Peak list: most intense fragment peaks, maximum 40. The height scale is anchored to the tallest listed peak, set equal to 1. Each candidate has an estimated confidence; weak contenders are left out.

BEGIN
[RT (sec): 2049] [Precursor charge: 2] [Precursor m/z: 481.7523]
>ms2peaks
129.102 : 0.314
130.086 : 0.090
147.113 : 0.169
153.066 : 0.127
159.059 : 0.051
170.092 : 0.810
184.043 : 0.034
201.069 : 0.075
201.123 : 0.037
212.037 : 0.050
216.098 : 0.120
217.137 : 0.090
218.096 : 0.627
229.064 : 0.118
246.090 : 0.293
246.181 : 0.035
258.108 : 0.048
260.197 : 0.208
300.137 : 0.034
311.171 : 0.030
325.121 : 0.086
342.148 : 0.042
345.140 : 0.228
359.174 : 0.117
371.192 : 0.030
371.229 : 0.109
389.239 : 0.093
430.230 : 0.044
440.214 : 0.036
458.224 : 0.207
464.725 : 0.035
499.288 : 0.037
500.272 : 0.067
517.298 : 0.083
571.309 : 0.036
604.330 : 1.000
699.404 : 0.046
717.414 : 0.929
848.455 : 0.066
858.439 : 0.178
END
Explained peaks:
  129.10 y1-H2O
  130.09 y1-NH3
  147.11 y1
  201.12 int IS
  216.10 int SQ
  218.10 a2
  229.06 b2-NH3
  246.09 b2
  258.11 int QE
  260.20 y2
  342.15 b3-NH3
  345.14 int SQE
  359.17 b3
  371.19 int QEL
  371.23 y3-H2O
  389.24 y3
  458.22 int ISQE
  499.29 y4-H2O
  500.27 y4-NH3
  517.30 y4
  604.33 y5
  699.40 y6-H2O
  717.41 y6
  848.46 y7
Candidates:
1. NMISQELK (high)
Formula: C40H71N11O14S; Calculated mass: 961.4903 Da; Precursor mass error: -0.2 ppm; Explained intensity: 74%; Backbone bonds with an ion: 7 of 7

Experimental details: Species listed for the study: Sulfurospirillum multivorans and Sulfurospirillum cavolei NBRC 109482. Recorded for this sample: material: cells; extract: crude extract, short SDS gel cleanup. Proteins were proteolysed with trypsin. The mass spectrometer used was Orbitrap Fusion, with HCD as the fragmentation method.